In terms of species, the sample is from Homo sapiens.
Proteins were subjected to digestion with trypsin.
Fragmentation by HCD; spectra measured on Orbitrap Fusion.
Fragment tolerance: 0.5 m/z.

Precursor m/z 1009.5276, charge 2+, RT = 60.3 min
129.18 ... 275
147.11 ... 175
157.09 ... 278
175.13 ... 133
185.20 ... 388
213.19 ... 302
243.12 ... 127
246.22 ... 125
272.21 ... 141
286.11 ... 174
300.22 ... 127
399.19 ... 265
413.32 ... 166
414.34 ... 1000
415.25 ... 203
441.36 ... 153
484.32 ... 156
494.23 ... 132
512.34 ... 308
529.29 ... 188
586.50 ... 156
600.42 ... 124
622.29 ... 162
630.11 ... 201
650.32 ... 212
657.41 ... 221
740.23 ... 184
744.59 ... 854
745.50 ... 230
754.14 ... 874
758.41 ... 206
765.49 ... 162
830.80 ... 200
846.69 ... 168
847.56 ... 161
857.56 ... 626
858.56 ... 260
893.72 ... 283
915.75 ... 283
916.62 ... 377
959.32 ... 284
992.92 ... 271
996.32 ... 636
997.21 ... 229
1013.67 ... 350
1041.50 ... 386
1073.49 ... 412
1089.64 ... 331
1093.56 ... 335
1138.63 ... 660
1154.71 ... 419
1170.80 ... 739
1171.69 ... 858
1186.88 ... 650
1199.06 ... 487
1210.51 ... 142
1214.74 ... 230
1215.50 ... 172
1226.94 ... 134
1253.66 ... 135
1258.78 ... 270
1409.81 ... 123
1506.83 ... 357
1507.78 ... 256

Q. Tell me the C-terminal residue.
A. The residue is lysine (K).

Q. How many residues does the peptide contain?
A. 20 amino acid residues.

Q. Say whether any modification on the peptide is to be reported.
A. Yes, this peptide has trioxidation on C7.

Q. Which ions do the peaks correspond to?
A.
y1-H2O 129.18
y1 147.11
a2 185.20
b2 213.19
y2 246.22
y3-NH3 300.22
a4 413.32
y4 414.34
y4 13C 415.25
b4 441.36
a5 484.32
b5 512.34
y5 529.29
y12(2+) 586.50
y13(2+) 630.11
y6 657.41
y7 744.59
y7 13C 745.50
y15(2+) 754.14
y8 857.56
y8 13C 858.56
y10 1013.67
y12-NH3 1154.71
y12 1171.69
y13 1258.78
y14 1409.81
y15 1506.83
y15 13C 1507.78

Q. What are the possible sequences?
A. VLLDAPC(+47.98)SGTGVISKDPAVK, probability 0.90

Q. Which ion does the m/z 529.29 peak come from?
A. The identity of the m/z 529.29 peak is y5: the last 5 residues (DPAVK), charge 1+.

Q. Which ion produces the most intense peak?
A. m/z 414.34, ion y4, the last 4 residues (PAVK), charge 1+.